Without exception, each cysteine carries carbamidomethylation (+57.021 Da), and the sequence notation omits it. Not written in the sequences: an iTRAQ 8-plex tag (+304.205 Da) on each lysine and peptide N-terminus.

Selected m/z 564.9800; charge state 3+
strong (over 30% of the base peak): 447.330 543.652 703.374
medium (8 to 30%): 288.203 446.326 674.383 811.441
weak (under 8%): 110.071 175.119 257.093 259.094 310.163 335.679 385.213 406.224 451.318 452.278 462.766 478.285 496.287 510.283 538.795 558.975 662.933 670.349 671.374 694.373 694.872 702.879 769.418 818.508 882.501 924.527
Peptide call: FAM(+15.99)VIHGITDLR (0.99)
PTMs: oxidation on M3 | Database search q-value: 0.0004 | From protein: Phenylalanine--tRNA ligase alpha subunit (PTTT1_LOCUS4558, A0A8J9S2H4) | Location: 325-336 | Taxon: Phaeodactylum tricornutum | Order not fixed by the main ion series: A2-M3, I8-D10
Assignments: 110.071 is imm. H, 175.119 is y1, 288.203 is y2, 385.213 is y3-H2O, 406.224 is y7^2, 452.278 is b1, 462.766 is y8^2, 510.283 is b6^2, 538.795 is b7^2, 543.652 is p-CH4SO^3, 558.975 is p-H2O^3, 670.349 is b3, 674.383 is y6, 694.373 is b10-H2O^2, 694.872 is b10-H2O^2 M+1, 703.374 is b10^2, 769.418 is b4, 811.441 is y7, 818.508 is b5-CH4SO, 882.501 is b5, 924.527 is y8

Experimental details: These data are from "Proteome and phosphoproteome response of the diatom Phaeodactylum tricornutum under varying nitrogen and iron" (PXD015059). Species of origin: Phaeodactylum tricornutum. Experimental condition: material: cells. Proteins were subjected to digestion with trypsin. Acquired on LTQ Orbitrap Velos.